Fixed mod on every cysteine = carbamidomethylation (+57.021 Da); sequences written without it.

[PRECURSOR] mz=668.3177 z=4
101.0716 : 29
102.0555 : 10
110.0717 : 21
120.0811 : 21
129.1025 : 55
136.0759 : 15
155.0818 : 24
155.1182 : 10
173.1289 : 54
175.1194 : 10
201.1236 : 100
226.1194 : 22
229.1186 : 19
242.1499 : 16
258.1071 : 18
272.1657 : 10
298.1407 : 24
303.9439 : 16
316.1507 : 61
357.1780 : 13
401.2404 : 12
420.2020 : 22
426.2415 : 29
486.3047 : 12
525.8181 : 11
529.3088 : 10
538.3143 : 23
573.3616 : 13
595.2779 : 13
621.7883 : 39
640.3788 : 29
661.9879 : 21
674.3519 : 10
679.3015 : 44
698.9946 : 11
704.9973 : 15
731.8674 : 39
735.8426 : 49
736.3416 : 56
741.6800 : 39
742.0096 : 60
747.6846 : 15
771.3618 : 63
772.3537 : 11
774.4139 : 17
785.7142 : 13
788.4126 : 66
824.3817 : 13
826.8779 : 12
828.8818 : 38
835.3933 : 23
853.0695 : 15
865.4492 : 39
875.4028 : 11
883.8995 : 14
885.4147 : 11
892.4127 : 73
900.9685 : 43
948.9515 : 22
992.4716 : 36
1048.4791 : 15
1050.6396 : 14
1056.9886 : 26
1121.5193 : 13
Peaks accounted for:
  175.1194 y1 +R
  420.2020 y3 +MN
  621.7883 y10++
  679.3015 y11++ +D
  735.8426 y12++ +L
  771.3618 y13++ +A
  835.3933 y14++ +Q
  892.4127 y15++ +N
  595.2779 y15+++
  948.9515 y16++ +I
  992.4716 y17++ +S
  661.9879 y17+++
  1056.9886 y18++ +E
  704.9973 y18+++
  1121.5193 y19++ +Q[Deamidated]
  785.7142 y20+++ +L
  201.1236 b2 +LS
  316.1507 b3 +D
  826.8779 y14-NH3++
  883.8995 y15-NH3++
  1048.4791 y18-NH3++
  298.1407 b3-H2O
  173.1289 a2
  229.1186 DL internal
  101.0716 imm(Q)
  102.0555 imm(E)
  110.0717 imm(H)
  736.3416 y12++ isotope
Assignment: LSDLQ[Deamidated]ESINQALDHVRDAEDMNR, 70% or LSDLQESINQALDHVRDAEDMNR via the M+1 peak, 25%
Deamidation and a 13C precursor both add about 1 Da.
Species: Mus musculus

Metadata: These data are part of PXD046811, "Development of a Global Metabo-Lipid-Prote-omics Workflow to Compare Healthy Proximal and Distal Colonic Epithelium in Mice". In terms of species, the sample is from Mus musculus. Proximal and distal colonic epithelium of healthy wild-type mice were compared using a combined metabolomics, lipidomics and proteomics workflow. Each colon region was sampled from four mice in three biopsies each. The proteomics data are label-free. Recorded for this sample: genotype: wild type; health: healthy. Proteins were subjected to digestion with trypsin. Setup: Q Exactive HF-X, HCD.